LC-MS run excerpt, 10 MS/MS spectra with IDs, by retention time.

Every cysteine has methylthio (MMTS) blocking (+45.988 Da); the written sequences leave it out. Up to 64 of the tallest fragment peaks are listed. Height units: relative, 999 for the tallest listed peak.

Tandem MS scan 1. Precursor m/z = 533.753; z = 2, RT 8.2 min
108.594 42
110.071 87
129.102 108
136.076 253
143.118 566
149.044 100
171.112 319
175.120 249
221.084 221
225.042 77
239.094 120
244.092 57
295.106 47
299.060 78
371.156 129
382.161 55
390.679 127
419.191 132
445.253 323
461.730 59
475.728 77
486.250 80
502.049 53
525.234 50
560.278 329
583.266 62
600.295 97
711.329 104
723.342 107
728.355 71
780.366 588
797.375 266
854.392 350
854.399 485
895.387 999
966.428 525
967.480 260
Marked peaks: 175.120 y1 +R, 445.253 y4 +QAA, 560.278 y5 +D, 723.342 y6 +Y, 780.366 y7 +G, 390.679 y7^2, 895.387 y8 +D, 966.428 y9 +A, 171.112 b2 +VA, 143.118 a2, 244.092 internal-DQ, 136.076 immonium Y
Shortlist: {"VADGYDQAAR picked at isotope +1": "99%"}
Modifications: none
Molecular formula: C44H68N14O17

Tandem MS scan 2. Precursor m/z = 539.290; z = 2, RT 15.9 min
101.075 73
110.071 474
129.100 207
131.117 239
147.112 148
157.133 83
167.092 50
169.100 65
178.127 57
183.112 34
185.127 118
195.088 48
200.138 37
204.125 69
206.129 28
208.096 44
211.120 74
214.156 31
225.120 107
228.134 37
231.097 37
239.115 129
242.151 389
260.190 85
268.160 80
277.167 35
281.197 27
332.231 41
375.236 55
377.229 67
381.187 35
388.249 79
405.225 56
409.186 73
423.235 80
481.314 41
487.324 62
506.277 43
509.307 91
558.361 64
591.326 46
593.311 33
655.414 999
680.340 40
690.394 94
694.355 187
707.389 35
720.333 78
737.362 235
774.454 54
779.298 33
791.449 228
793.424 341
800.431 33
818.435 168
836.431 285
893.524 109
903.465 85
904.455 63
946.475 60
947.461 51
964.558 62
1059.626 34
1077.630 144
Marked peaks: 147.112 y1 +K, 375.236 y3 +K[+43.0058]G, 506.277 y4 +M, 593.311 y5 +S, 680.340 y6 +S, 737.362 y7 +G, 836.431 y8 +V, 242.151 b2 +IQ, 720.333 y7-NH3, 946.475 y9-H2O, 947.461 y9-NH3, 214.156 a2
Shortlist: {"IQVGSSMK[+43.0058]GK": "90%"}
Modifications: carbamylation on K8
Molecular formula: C44H80N14O15S

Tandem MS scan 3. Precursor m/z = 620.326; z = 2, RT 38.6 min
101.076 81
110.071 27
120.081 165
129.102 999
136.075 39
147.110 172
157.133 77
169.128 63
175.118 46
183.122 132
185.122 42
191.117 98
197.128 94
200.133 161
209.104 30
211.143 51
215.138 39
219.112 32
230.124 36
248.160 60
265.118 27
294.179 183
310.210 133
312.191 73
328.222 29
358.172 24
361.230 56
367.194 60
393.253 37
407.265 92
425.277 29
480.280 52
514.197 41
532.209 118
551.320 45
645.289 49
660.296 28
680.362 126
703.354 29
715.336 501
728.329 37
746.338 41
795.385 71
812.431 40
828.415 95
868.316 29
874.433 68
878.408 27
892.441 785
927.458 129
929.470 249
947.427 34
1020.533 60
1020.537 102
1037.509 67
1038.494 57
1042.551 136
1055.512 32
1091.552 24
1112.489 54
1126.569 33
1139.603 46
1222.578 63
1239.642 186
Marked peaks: 147.110 y1 +K, 248.160 y2 +T, 680.362 y6, 795.385 y7 +D, 892.441 y8 +P, 1020.537 y9 +K, 1091.552 y10 +A, 219.112 b2 +FA, 878.408 b8, 129.102 y1-H2O, 874.433 y8-H2O, 746.338 b7-NH3, 191.117 a2, 645.289 internal-PDFGDL, 120.081 immonium F
Shortlist: {"FAKPDFGDLTK picked at isotope +1": "99%"}
Modifications: none
Molecular formula: C58H87N13O17

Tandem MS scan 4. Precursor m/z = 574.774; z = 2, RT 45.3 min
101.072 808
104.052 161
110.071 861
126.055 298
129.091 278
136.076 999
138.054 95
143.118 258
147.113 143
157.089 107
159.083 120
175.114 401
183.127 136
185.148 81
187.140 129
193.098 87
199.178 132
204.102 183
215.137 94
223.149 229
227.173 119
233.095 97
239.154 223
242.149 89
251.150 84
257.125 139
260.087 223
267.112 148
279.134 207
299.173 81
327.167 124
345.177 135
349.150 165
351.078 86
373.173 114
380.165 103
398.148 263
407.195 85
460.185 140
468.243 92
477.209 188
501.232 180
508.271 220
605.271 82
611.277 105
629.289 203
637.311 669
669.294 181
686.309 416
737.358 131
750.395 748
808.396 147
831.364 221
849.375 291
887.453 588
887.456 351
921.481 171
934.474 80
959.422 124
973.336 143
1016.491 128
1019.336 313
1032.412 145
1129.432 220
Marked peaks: 508.271 y3 +WFR, 637.311 y4 +E, 750.395 y5 +I, 887.453 y6 +H, 1016.491 y7 +E, 398.148 b3 +MEH, 233.095 a2, 104.052 immonium M, 110.071 immonium H
Shortlist: {"MEHIEWFR picked at isotope +1": "99%"}
Modifications: none
Molecular formula: C53H74N14O13S

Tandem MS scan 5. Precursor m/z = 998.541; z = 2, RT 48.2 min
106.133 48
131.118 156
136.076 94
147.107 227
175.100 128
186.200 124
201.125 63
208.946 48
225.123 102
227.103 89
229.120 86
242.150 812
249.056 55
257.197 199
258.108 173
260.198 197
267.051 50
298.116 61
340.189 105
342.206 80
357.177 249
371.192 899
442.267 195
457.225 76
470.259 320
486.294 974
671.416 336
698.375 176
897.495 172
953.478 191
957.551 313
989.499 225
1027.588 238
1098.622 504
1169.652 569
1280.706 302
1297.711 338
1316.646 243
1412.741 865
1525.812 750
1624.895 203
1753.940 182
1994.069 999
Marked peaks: 260.198 y2 +LK, 486.294 y4 +PE, 671.416 y6 +GK, 1027.588 y9 +ENL, 1098.622 y10 +A, 1169.652 y11 +A, 1297.711 y12 +Q, 1412.741 y13 +D, 1525.812 y14 +L, 1624.895 y15 +V, 1753.940 y16 +E, 242.150 b2 +LQ, 371.192 b3 +E, 470.259 b4 +V, 698.375 b6 +LD, 1280.706 y12-NH3, 225.123 b2-NH3, 442.267 a4, 201.125 internal-EV-CO, 227.103 internal-PE, 229.120 internal-EV, 258.108 internal-QE, 340.189 internal-PEL, 342.206 internal-EVL, 357.177 internal-QEV
Shortlist: {"LQEVLDQAAENLGKPELK picked at isotope +1": "99%"}
Modifications: none
Molecular formula: C87H147N23O30

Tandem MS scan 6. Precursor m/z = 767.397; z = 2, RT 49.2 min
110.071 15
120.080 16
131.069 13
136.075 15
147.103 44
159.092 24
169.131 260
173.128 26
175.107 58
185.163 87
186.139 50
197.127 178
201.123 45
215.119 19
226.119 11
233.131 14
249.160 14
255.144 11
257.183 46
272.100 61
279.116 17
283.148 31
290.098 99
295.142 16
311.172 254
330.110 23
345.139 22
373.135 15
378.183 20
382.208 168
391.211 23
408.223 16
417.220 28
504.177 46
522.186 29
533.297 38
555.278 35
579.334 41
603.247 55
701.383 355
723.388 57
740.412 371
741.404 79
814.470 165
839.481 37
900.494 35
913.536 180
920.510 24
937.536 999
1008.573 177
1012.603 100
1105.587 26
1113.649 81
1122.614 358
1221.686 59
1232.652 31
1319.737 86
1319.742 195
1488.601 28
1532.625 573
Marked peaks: 533.297 y5, 701.383 y7 +PA, 814.470 y8 +L, 913.536 y9 +V, 1012.603 y10 +V, 1113.649 y11 +T, 290.098 b3 +SSN[+0.9840], 522.186 b5 +MT, 504.177 b5-H2O, 603.247 b6-H2O
Shortlist: {"SSN[+0.9840]MTVVLPAGSLEK": "90%"}
Modifications: deamidation on N3
Molecular formula: C65H112N16O24S

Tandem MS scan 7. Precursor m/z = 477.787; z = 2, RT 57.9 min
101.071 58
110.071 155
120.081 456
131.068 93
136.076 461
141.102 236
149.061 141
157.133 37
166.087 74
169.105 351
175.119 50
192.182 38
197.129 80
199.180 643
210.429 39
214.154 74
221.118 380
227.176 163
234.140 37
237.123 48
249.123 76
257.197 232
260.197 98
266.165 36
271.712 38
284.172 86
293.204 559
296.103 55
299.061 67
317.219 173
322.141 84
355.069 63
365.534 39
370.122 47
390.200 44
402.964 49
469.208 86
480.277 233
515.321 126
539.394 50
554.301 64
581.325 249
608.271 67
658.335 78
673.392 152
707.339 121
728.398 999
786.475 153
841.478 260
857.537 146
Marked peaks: 260.197 y2 +LK, 317.219 y3 +G, 480.277 y4 +Y, 581.325 y5 +T, 728.398 y6 +F, 841.478 y7 +L, 227.176 b2 +LL, 199.180 a2, 249.123 internal-FT, 322.141 internal-TYG, 469.208 internal-FTYG, 120.081 immonium F, 136.076 immonium Y
Shortlist: {"LLFTYGLK": "99%"}
Modifications: none
Molecular formula: C48H75N9O11
Specificity: one end was not made by the enzyme

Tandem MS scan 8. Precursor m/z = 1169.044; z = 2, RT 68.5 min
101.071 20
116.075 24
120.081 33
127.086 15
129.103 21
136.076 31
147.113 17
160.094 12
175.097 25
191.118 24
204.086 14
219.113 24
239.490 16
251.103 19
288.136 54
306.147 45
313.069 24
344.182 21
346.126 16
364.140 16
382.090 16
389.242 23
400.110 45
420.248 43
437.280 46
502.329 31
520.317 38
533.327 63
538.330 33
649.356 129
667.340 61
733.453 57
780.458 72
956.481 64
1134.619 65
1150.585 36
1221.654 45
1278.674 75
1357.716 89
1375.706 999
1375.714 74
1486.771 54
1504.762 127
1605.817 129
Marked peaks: 147.113 y1 +K, 420.248 y4 +TTA, 533.327 y5 +L, 733.453 y7 +SL, 1134.619 y12, 1221.654 y13 +S, 1278.674 y14 +G, 1375.706 y15 +P, 1504.762 y16 +E, 1605.817 y17 +T, 219.113 b2 +FA, 306.147 b3 +S, 129.103 y1-H2O, 1357.716 y15-H2O, 1486.771 y16-H2O, 288.136 b3-H2O, 191.118 a2, 251.103 internal-SY, 313.069 internal-YC, 344.182 internal-LTE, 346.126 internal-CLT-H2O, 364.140 internal-CLT, 120.081 immonium F, 136.076 immonium Y
Shortlist: {"FASYCLTEPGSGSDAASLLTTAK picked at isotope +1": "99%"}
Modifications: only the fixed ones
Molecular formula: C100H158N24O36S2

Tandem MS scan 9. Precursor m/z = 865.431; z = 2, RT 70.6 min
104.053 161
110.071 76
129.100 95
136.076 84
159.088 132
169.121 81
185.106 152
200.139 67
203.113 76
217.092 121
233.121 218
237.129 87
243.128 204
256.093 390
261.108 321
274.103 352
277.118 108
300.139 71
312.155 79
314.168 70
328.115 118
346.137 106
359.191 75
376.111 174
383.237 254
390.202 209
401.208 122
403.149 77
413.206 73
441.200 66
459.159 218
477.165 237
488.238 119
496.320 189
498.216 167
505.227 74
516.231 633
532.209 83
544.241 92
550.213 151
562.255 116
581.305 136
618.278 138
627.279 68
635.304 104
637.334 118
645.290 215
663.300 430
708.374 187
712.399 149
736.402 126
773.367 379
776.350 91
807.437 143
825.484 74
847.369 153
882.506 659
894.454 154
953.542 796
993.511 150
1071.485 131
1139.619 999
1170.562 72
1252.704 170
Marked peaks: 383.237 y3 +HVK, 496.320 y4 +L, 712.399 y6 +TD, 825.484 y7 +L, 882.506 y8 +G, 953.542 y9 +A, 1139.619 y10 +W, 1252.704 y11 +L, 477.165 b4, 847.369 b7 +LWA, 459.159 b4-H2O, 104.053 immonium M, 110.071 immonium H
Shortlist: {"MEDTLWAGLTDLHVK picked at isotope +1": "90%"}
Modifications: none
Molecular formula: C77H121N19O24S

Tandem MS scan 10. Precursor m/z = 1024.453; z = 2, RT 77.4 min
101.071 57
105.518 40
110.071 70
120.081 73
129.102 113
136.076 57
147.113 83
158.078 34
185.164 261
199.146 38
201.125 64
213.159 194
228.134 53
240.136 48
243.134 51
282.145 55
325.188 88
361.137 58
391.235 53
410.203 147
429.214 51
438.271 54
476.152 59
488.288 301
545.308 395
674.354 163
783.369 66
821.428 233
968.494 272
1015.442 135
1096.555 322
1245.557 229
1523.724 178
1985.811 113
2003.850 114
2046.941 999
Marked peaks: 147.113 y1 +K, 391.235 y3 +PF, 488.288 y4 +P, 545.308 y5 +G, 674.354 y6 +E, 821.428 y7 +F, 968.494 y8 +F, 1096.555 y10 +GA, 1245.557 y11 +C, 213.159 b2 +IV, 129.102 y1-H2O, 185.164 a2, 1015.442 precursor-NH3^2, 201.125 internal-VT, 361.137 internal-TGSD, 120.081 immonium F
Shortlist: {"IVTGSDDNCGAFFEGPPFK picked at isotope +1": "98%"}
Modifications: only the fixed ones
Molecular formula: C91H131N21O29S2

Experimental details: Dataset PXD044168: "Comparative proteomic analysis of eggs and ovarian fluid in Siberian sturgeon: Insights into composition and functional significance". Organism(s): Acipenser baerii. Comparative proteomic study of eggs and ovarian fluid collected from the same five hormonally stimulated Siberian sturgeon females in the spawning season. The aim was to characterise the protein composition of both materials and identify differentially abundant proteins and their functions. Digestion: trypsin. The mass spectrometer was Orbitrap Exploris 480.